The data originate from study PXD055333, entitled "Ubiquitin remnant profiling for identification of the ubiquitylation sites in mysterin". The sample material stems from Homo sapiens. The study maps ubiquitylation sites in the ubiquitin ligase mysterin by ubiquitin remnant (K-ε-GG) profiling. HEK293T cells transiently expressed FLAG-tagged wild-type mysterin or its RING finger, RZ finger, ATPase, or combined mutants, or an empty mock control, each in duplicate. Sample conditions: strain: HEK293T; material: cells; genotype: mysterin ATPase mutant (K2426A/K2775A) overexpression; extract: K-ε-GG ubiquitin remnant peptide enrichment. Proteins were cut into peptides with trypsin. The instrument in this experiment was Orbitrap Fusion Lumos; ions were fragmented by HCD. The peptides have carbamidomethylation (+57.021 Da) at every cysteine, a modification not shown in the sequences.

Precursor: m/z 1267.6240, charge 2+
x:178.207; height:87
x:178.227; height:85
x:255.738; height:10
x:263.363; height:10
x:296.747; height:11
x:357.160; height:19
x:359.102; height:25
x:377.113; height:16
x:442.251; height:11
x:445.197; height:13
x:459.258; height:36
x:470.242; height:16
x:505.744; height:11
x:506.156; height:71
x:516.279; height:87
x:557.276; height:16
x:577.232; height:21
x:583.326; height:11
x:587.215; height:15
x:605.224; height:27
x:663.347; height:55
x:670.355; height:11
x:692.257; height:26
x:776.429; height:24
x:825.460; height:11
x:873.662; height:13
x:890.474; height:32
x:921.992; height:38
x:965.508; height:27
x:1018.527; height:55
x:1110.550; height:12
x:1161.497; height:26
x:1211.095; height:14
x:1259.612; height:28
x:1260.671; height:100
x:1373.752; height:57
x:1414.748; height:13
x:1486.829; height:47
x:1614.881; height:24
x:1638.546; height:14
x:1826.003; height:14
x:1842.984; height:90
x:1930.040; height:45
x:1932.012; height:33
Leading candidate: CSEEVSPMQLIK(gg)QNIFGPSQK (0.99)
Mass error: +1.2 ppm; Intensity explained: 71%; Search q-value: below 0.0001; Protein's organism: Homo sapiens; Residues the ladder does not order: C1-E3, P7-M8, P18-K21
Marked peaks: y4 459.258 | y5 516.279 | y6 663.347 | y7 776.429 | y8 890.474 | y9 1018.527 | y10 1260.671 | y11 1373.752 | y12 1486.829 | y13 1614.881 | y15 1842.984 | y15^2+ 921.992 | y16 1930.040 | y16^2+ 965.508 | b3 377.113 | b4 506.156 | b5 605.224 | b6 692.257 | b10 1161.497 | b3-18 359.102 | b5-18 587.215 | a5 577.232 | int. PMQ 357.160 | int. PMQL 470.242 | int. PMQLI 583.326 | int. PMQLIK(gg) 825.460